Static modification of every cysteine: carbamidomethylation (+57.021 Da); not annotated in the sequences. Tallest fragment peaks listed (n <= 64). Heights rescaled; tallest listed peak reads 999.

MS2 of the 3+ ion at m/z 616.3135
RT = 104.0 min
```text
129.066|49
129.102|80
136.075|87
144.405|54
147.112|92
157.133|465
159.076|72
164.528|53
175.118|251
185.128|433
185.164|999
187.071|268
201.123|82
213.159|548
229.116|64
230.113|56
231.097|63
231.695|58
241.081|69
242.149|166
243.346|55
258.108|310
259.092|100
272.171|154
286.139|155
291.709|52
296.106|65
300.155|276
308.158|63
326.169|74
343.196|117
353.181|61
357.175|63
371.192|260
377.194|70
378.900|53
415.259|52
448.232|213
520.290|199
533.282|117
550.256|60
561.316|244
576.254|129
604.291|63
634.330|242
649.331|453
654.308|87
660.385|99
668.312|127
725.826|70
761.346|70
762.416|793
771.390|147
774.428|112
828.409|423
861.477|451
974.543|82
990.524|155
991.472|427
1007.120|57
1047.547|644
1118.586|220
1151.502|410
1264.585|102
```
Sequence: LVLADALCYGHTFNPR
Confidence in the match: secure
Modified residues: only the fixed ones
Formula: C83H127N23O23S
Error: -0.5 ppm
Explained intensity: 41%
Protein match: Cytosol aminopeptidase (LAP3, A0A671YJU8)
Location: 368-383
Organism: Sparus aurata
Peak assignments:
```text
129.066|49 unknown
129.102|80 unknown
136.075|87 Imm-Y
144.405|54 unknown
147.112|92 unknown
157.133|465 unknown
159.076|72 unknown
164.528|53 unknown
175.118|251 y1
185.128|433 unknown
185.164|999 a2
187.071|268 unknown
201.123|82 unknown
213.159|548 b2
229.116|64 unknown
230.113|56 unknown
231.097|63 unknown
231.695|58 unknown
241.081|69 unknown
242.149|166 unknown
243.346|55 unknown
258.108|310 int(ADA)
259.092|100 unknown
272.171|154 y2
286.139|155 unknown
291.709|52 unknown
296.106|65 unknown
300.155|276 int(LAD)
308.158|63 unknown
326.169|74 unknown
343.196|117 unknown
353.181|61 unknown
357.175|63 unknown
371.192|260 unknown
377.194|70 y6-18^2+
378.900|53 unknown
415.259|52 unknown
448.232|213 unknown
520.290|199 unknown
533.282|117 y4
550.256|60 unknown
561.316|244 unknown
576.254|129 y9^2+
604.291|63 unknown
634.330|242 y5
649.331|453 unknown
654.308|87 unknown
660.385|99 unknown
668.312|127 y11^2+
725.826|70 y12^2+
761.346|70 y13^2+
762.416|793 unknown
771.390|147 y6
774.428|112 unknown
828.409|423 y7
861.477|451 unknown
974.543|82 unknown
990.524|155 unknown
991.472|427 y8
1007.120|57 unknown
1047.547|644 unknown
1118.586|220 unknown
1151.502|410 y9
1264.585|102 y10
```
Further peaks fit a co-eluting peptide: LAGEVLEIMTR (2+, m/z 616.34): b2 (185.128) | b3 (242.149) | b4 (371.192) | y4 (520.290) | y5 (649.331) | y6 (762.416) | y8 (990.524) | y9 (1047.547) | y10 (1118.586)

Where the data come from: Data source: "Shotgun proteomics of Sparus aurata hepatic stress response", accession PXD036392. The sample was prepared from Sparus aurata. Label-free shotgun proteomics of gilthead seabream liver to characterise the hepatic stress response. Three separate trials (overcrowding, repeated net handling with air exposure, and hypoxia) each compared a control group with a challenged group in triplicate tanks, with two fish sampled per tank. Sample conditions: material: liver; trial: net handling; time: 45 days. Digestion protease: trypsin. The measurements were made on Q Exactive.